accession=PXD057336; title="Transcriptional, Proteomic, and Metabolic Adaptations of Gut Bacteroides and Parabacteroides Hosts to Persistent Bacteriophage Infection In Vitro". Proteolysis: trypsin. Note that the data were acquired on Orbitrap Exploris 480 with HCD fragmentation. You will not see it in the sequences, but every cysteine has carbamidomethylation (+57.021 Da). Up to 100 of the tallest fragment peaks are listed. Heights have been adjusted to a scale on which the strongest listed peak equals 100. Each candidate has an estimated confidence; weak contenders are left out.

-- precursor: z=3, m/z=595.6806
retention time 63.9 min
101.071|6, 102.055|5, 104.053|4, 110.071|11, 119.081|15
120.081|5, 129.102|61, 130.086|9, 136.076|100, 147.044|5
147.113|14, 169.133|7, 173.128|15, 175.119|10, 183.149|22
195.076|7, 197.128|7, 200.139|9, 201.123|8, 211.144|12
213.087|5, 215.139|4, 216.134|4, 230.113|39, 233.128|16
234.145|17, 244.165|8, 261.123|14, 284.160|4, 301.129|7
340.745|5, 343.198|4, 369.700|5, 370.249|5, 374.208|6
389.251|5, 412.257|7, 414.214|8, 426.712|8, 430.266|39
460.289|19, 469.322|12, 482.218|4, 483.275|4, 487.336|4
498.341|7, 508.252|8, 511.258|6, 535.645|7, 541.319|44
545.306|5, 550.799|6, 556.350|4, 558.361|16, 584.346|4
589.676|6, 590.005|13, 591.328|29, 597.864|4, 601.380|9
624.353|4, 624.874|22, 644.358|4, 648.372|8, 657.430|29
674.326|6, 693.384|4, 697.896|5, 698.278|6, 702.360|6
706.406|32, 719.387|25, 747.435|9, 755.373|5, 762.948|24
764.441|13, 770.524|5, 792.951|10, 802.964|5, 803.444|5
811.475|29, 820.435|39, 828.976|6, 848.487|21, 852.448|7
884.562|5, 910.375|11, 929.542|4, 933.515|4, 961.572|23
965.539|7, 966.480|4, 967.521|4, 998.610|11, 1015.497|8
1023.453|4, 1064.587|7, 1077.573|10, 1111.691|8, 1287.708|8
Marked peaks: 147.11 -> y1 | 234.15 -> y2 | 430.27 -> y4 | 558.36 -> y5 | 657.43 -> y6 | 884.56 -> y8 | 1111.69 -> y10 | 556.35 -> y10²⁺ | 624.87 -> y11²⁺ | 706.41 -> y12²⁺ | 762.95 -> y13²⁺ | 811.48 -> y14²⁺ | 541.32 -> y14³⁺ | 261.12 -> b2 | 374.21 -> b3 | 674.33 -> b5 | 1015.50 -> b8 | 508.25 -> b8²⁺ | 129.10 -> y1-H2O | 130.09 -> y1-NH3 | 216.13 -> y2-H2O | 412.26 -> y4-H2O | 697.90 -> y12-NH3²⁺ | 802.96 -> y14-NH3²⁺ | 233.13 -> a2 | 589.68 -> prec-H2O³⁺ | 284.16 -> internal-PVS | 414.21 -> internal-IYH | 624.35 -> internal-PIYHI | 110.07 -> imm(H) | 136.08 -> imm(Y)
Top hit: YPIYHINNIVKPVSK (confidence 0.90)
Mass error: +12.0 ppm
Intensity explained: 47%
Observed mass: 1784.020 Da
Termini: one end was not made by the enzyme
Residues the ladder does not order: I6-N7, P12-V13